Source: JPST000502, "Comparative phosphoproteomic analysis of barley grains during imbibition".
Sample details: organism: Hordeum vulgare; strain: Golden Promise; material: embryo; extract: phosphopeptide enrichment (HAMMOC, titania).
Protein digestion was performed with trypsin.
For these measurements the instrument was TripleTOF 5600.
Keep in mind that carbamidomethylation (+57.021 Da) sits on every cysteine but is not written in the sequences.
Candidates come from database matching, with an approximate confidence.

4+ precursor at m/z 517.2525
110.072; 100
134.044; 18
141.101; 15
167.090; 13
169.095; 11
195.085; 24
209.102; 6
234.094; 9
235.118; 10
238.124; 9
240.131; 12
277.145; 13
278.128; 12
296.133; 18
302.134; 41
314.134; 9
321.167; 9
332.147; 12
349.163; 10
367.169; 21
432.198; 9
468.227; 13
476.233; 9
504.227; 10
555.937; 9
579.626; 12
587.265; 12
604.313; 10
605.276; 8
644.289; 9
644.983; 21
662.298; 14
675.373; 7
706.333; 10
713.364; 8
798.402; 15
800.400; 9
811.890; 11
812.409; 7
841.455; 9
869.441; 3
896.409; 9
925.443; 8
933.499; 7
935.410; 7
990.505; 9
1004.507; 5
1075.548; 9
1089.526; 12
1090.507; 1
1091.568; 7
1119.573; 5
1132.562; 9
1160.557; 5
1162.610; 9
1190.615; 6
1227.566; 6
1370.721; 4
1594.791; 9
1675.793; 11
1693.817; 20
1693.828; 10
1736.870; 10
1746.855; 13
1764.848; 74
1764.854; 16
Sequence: HGTAHTGPHGHHRPAAAAPAD
Est. probability: 99%
Modifications: none
Calculated mass: 2064.9739 Da
Precursor error: +3.4 ppm
Intensity explained: 56%
Bond coverage: 13 of 20
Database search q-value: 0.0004
Peptide ends: one end was not made by the enzyme
Residues whose order the peaks leave open: H1-G2, P8-H9, G10-H11, R13-A16, P19-A20
Fragment assignments:
ion	m/z
imm H	110.07
y1	134.04
internal PA-CO	141.10
a2	167.09
internal PA	169.10
b2	195.09
internal AH	209.10
internal PH	235.12
b3-H2O	278.13
b3	296.13
y3	302.13
internal HGH	332.15
b4-H2O	349.16
b4	367.17
a5	476.23
b5	504.23
b6-H2O	587.27
b6	605.28
b7-H2O	644.29
b20+++	644.98
b7	662.30
b16++	811.89
b9	896.41
b10-H2O	935.41
b11	1090.51
b12	1227.57
b17-H2O	1675.79
b17	1693.82
b18-H2O	1746.86
b18	1764.85